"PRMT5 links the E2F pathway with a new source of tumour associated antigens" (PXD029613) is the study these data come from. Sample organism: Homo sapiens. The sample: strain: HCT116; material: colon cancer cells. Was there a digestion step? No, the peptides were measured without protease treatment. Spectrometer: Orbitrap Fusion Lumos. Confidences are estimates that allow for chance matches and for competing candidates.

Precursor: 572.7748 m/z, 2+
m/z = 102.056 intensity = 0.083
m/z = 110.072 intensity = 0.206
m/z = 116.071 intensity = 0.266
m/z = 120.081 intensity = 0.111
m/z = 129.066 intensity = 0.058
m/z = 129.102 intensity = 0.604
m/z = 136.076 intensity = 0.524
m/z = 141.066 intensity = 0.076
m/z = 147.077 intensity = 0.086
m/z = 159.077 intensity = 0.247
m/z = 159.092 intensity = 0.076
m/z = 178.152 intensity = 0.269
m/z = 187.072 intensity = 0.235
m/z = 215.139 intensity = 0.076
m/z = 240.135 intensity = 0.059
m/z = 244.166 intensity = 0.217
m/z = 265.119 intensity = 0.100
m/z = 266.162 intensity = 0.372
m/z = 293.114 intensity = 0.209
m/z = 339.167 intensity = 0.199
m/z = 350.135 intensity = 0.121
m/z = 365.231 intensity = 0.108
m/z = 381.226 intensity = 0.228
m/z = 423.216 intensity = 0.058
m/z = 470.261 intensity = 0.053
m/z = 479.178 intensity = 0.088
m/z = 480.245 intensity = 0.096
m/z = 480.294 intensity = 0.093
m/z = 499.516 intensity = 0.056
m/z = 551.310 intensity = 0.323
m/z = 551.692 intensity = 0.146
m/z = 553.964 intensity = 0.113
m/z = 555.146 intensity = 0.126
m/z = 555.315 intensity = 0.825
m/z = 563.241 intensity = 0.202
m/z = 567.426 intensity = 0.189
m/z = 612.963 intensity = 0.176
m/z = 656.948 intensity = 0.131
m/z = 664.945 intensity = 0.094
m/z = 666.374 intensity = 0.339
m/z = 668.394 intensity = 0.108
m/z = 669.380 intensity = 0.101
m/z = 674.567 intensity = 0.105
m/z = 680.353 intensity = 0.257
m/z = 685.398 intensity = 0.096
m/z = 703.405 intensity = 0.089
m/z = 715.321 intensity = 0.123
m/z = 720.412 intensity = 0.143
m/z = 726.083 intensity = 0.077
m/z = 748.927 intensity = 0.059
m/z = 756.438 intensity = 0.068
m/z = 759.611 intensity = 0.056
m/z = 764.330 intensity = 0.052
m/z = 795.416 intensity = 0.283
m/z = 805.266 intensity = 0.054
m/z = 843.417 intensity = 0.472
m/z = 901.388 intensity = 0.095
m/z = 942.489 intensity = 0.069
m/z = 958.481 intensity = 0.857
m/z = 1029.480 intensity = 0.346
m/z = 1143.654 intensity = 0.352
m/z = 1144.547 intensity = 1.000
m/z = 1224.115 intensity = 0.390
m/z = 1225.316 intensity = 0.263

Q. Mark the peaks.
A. 1144.547 (prec), 958.481 (y_7), 136.076 (immonium Y), 1029.480 (b_8), 666.374 (y_5), 551.310 (int WVHK), 795.416 (y_6), 116.071 (y_1), 159.077 (a_2), 187.072 (b_2), 381.226 (y_3), 244.166 (y_2), 110.072 (immonium H), 350.135 (b_3), 365.231 (int VHK), 901.388 (b_7), 480.294 (y_4), 479.178 (b_4), 102.056 (immonium E), 159.092 (immonium W), 423.216 (int WVH), 764.330 (b_6)

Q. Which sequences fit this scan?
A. GEYEWVHKP (very strong, 99%)